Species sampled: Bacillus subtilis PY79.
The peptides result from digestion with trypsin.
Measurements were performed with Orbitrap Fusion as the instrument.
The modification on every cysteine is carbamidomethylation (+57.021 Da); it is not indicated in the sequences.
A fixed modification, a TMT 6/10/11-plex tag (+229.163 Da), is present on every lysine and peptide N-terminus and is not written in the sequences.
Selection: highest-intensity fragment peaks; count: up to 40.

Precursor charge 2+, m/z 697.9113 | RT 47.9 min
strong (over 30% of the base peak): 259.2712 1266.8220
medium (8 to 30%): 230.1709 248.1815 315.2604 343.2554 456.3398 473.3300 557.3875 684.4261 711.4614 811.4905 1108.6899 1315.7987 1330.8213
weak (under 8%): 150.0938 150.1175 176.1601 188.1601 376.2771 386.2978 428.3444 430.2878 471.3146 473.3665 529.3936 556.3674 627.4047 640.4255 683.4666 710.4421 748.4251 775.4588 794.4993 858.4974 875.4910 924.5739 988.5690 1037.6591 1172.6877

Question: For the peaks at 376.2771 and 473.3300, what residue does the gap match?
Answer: The peaks are 97.0529 apart, matching proline (P) with residue mass 97.0528.

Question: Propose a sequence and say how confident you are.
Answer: LLTM[Oxidation]AM[Oxidation]PK (99%)

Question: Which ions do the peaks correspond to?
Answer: 230.1709 (whole tag) | 473.3300 (y2) | 343.2554 (b1) | 315.2604 (a1) | 456.3398 (b2) | 711.4614 (b5-CH4SO) | 557.3875 (b3) | 556.3674 (y3-CH4SO) | 640.4255 (b4-CH4SO) | 627.4047 (y4-CH4SO) | 376.2771 (y1) | 775.4588 (b5) | 875.4910 (y6-CH4SO) | 988.5690 (y7-CH4SO) | 858.4974 (b6-CH4SO) | 529.3936 (a3) | 428.3444 (a2)

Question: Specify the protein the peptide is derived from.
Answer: ATP phosphoribosyltransferase (hisG, O34520), residues 4 to 11.

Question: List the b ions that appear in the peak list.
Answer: b1, b2, b3 and b5.